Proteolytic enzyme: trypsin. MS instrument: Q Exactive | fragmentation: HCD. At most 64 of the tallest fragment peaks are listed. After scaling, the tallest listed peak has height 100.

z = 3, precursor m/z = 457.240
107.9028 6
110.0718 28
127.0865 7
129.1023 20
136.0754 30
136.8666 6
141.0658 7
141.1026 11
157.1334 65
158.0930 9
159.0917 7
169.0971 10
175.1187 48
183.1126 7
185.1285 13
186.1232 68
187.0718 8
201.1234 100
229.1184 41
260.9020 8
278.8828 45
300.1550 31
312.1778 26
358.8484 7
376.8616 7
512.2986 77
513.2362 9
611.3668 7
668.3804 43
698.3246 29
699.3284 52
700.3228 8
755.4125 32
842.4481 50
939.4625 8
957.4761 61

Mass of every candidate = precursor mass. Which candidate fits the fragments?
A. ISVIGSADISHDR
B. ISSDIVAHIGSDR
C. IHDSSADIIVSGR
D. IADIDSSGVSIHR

The answer is D.

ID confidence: firm
Assignments:
imm(H): 110.0718
a2: 157.1334
y1-17: 158.0930
y1: 175.1187
internal SI-18: 183.1126
b2: 185.1285
internal AD: 187.0718
internal SI: 201.1234
internal DI: 229.1184
b3: 300.1550
y2: 312.1778
y4: 512.2986
y5: 611.3668
y6: 668.3804
y7: 755.4125
y8: 842.4481
y9-18: 939.4625
y9: 957.4761